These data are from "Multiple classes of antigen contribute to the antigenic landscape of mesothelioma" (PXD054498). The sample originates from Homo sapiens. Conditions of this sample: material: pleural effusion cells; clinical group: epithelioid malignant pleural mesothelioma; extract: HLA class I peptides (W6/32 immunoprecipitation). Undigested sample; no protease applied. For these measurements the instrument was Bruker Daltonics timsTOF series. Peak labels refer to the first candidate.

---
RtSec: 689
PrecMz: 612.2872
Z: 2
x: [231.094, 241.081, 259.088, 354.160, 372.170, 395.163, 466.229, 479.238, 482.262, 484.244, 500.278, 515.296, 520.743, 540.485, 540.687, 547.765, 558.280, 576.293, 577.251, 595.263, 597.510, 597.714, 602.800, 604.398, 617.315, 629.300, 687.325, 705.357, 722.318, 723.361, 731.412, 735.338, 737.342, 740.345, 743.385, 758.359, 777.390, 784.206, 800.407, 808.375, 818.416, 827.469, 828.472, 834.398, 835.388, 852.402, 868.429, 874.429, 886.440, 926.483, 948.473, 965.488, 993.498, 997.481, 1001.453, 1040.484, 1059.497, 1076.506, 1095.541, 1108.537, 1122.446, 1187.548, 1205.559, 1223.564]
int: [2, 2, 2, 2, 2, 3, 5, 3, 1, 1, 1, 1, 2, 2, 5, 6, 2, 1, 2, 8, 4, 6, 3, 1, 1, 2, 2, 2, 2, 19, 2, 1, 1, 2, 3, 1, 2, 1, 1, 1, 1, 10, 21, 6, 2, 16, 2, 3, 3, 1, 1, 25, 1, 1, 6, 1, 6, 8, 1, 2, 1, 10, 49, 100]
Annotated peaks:
231.094 a2
241.081 b2-H2O
259.088 b2
354.160 b3-H2O
372.170 b3
466.229 y4
520.743 b9-H2O++
547.765 y9++
577.251 y5-H2O
595.263 y5
629.300 b5
705.357 y6-H2O
723.361 y6
740.345 b6-H2O
758.359 b6
834.398 y7-H2O
835.388 y7-NH3
852.402 y7
868.429 b7-H2O
886.440 b7
948.473 y8-NH3
965.488 y8
1001.453 b8
1040.484 b9-H2O
1076.506 y9-H2O
1223.564 precursor
Call: EELEKEKDGF (confident)
Monoisotopic mass: 1222.5717 Da | Precursor error: -9.7 ppm | From protein: NEDD4-binding protein 2-like 2 (N4BP2L2, Q92802) | Order not fixed by the main ion series: G9-F10